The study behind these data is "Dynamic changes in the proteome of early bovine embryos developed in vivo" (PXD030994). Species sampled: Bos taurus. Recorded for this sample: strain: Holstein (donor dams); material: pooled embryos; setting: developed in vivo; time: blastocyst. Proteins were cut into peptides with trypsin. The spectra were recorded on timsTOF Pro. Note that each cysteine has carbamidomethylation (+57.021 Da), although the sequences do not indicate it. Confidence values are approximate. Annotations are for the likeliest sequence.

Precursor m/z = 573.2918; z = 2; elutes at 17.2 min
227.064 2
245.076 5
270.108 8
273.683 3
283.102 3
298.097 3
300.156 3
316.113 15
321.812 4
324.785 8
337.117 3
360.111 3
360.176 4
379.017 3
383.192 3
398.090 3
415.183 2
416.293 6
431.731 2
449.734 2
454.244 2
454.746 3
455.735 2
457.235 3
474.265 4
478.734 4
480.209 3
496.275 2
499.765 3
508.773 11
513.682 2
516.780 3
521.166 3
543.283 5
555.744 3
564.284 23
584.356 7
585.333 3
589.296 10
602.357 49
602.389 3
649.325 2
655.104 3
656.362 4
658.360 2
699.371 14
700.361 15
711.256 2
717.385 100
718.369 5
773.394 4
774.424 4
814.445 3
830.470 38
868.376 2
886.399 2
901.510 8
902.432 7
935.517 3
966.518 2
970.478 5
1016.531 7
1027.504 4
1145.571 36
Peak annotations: 416.293 [y3] | 602.357 [y5] | 717.385 [y6] | 830.470 [y7] | 901.510 [y8] | 1016.531 [y9] | 508.773 [y9++] | 245.076 [b2] | 316.113 [b3] | 886.399 [b8] | 584.356 [y5-H2O] | 585.333 [y5-NH3] | 699.371 [y6-H2O] | 700.361 [y6-NH3] | 499.765 [y9-H2O++] | 227.064 [b2-H2O] | 298.097 [b3-H2O] | 868.376 [b8-H2O] | 564.284 [p-H2O++] | 1145.571 [p] | 300.156 [internal DAI] | 415.183 [internal DAID]
Candidates, best first: {"EDAIDGERLK": 0.99}
Mods: none | Molecular formula: C47H80N14O19 | Monoisotopic mass: 1144.5724 Da | Precursor mass error: -2.9 ppm | Explained intensity: 70% | Bonds covered: 7 of 9 | Source protein: Complement C3 (C3, Q2UVX4) | Residues: 991-1000 | Specificity: one end was not made by the enzyme | Stretches of unproven order: G6-E7, L9-K10